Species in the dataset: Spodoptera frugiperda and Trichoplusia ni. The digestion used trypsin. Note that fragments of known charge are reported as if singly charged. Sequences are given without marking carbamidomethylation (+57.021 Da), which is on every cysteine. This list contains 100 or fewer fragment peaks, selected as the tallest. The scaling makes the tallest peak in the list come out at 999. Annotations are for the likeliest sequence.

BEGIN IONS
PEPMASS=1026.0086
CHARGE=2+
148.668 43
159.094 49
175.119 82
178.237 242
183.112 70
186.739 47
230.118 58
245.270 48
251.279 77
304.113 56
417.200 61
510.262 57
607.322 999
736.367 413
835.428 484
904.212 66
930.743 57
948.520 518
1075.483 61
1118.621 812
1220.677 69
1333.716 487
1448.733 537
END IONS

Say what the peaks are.
W immonium at 159.094, y1+ at 175.119, b2-H2O+ at 183.112, int SES at 304.113, b4+ at 417.200, y4+ at 510.262, y5+ at 607.322, y6+ at 736.367, y7+ at 835.428, y8+ at 948.520, y10+ at 1118.621, y12+ at 1333.716, y13+ at 1448.733

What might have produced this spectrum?
LSESWDNTGLLVEPYTAR (0.99)

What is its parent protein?
NIF3-like protein 1 (LOC113504423, A0A7E5WP16, Trichoplusia ni), residues 135 to 152.